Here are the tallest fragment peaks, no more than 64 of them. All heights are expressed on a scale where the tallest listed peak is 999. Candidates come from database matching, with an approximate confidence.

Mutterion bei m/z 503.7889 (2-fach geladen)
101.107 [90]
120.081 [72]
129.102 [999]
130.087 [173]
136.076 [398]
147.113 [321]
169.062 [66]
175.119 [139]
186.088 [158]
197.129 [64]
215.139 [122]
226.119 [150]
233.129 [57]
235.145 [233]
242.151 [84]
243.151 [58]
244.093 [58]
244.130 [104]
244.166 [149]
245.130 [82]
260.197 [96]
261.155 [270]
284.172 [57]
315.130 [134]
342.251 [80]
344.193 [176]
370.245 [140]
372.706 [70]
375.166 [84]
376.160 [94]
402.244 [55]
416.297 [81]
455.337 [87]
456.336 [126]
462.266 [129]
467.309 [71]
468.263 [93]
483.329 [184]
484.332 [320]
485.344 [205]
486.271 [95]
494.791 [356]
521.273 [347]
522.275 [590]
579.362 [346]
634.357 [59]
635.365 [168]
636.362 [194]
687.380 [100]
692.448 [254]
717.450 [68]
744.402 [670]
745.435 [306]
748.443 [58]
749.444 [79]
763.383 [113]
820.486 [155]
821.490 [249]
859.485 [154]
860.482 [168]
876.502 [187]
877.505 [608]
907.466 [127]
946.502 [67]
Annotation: y1+ +R 175.119; y3+ +LK 416.297; y4+ +Y 579.362; y5+ +L 692.448; y6+ +E 821.490; y7++ +N 468.263; b2+ +AN 186.088; b3+ +E 315.130; y6-H2O++ 402.244; b2-NH3+ 169.062; Imm-K 101.107; Imm-Y 136.076
Peptide call: ANELYLKR
Conf.: 0.99
Alternative assignments: n/a
PTMs: none
Calculated monoisotopic mass: 1005.5607 Da
Precursor mass error: +2.5 ppm
Matched intensity: 18%
Backbone bonds with an ion: 6 of 7
From protein: Lysine--tRNA ligase (lysS, F0RBA9)
Organism: Cellulophaga lytica
Neutral mass: 1005.563 Da
Stretches of unproven order: L6-K7

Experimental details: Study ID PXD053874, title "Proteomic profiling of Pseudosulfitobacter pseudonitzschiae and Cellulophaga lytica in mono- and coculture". The study's record names Cellulophaga lytica and Pseudosulfitobacter pseudonitzschiae. Sample conditions: material: cells from agar colonies; medium: RMAR agar (1.2% agar). The digest was prepared with trypsin. MS instrument: Orbitrap Exploris 480 | fragmentation: HCD.